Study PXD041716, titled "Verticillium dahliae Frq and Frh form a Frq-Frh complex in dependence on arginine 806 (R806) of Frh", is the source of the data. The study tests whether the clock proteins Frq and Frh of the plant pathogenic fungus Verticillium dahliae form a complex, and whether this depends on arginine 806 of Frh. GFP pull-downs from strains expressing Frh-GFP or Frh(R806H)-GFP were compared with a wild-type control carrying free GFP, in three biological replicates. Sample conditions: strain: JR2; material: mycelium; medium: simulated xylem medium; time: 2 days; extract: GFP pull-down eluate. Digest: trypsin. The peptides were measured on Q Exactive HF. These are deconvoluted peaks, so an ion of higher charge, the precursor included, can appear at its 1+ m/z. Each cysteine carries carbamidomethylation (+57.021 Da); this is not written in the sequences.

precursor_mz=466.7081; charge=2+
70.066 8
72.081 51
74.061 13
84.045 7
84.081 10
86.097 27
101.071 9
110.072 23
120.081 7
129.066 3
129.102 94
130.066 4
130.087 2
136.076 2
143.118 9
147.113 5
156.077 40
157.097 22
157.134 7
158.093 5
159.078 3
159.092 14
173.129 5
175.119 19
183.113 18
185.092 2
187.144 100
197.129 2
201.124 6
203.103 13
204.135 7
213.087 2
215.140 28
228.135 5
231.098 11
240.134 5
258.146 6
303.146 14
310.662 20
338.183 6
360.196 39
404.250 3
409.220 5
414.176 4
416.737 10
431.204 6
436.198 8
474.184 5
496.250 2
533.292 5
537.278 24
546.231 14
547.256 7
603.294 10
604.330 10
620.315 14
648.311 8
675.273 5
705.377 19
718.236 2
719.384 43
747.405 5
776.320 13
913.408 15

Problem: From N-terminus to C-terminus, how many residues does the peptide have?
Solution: Length: 8 residues.

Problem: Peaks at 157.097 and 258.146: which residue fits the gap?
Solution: Observed difference: 101.049. Matching residue: threonine (T). Residue mass: 101.048.

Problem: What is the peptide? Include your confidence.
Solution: GVTEDQFH [confident]

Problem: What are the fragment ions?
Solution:
immonium V	72.081
immonium T	74.061
immonium E-H2O	84.045
immonium Q	101.071
immonium H	110.072
immonium F	120.081
a_2	129.102
y_1	156.077
b_2	157.097
b_3-H2O	240.134
b_3	258.146
y_2	303.146
y_3-NH3	414.176
y_3	431.204
int(TEDQ)	474.184
y_4	546.231
y_5	675.273
y_6	776.320

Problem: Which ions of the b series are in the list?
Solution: b2 and b3.

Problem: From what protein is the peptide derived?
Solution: Isocitrate lyase (VDGE_21638, A0A366NFB3), residues 539 to 546 (shared; other genes: 1).

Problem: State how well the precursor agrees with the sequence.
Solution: Compared with the calculated m/z (466.7091), the error amounts to -2.0 ppm.